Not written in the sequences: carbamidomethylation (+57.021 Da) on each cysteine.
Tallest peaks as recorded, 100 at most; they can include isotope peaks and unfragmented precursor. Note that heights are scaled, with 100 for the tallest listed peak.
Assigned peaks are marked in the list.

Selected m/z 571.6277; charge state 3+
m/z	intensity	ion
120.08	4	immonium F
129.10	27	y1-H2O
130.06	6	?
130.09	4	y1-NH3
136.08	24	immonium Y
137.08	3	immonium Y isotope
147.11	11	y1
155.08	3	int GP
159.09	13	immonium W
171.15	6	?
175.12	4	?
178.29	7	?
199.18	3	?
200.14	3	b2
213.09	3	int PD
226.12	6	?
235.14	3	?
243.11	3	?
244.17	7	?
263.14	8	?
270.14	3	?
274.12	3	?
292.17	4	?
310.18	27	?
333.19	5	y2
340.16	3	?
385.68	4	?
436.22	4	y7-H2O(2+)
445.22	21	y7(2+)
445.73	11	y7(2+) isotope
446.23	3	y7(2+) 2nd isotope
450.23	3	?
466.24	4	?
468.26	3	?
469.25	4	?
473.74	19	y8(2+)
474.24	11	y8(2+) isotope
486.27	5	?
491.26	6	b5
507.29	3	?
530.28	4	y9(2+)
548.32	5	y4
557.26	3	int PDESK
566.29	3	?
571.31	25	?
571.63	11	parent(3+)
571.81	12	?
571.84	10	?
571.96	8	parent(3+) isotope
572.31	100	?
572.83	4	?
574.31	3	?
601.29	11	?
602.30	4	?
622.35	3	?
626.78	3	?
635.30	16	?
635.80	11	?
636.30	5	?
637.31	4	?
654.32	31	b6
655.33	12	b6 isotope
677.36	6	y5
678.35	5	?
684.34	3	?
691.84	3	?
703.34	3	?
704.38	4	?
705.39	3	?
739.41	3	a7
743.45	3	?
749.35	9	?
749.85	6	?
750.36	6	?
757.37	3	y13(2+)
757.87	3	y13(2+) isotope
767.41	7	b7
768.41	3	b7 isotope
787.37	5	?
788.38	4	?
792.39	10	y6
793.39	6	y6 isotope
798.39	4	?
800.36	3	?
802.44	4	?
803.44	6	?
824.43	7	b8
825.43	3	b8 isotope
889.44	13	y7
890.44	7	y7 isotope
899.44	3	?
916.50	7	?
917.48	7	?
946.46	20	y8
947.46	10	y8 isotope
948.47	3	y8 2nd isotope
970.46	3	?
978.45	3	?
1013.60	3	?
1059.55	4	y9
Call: KAFSGYLGPDESKWK
Confidence in the match: 99%
Mods: none
Elemental formula: C80H117N19O23
Monoisotopic mass: 1711.8570 Da
Precursor mass error: +2.5 ppm
Cleavages seen: 10 of 14
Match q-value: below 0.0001
Precursor neutral mass: 1711.861 Da
Order not fixed by the main ion series: K1-A2, F3-G5, S12-K13

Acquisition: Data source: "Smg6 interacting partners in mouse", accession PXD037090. The origin of the sample is Mus musculus. Conditions of this sample: material: chromatoid body from testis; genotype: Smg6 germ-cell conditional knockout (Ngn3-Cre); extract: DDX4 immunoprecipitation (chromatoid body isolation). For digestion, trypsin was used. The peptide ions were fragmented by HCD; the mass spectrometer was LTQ Orbitrap Elite.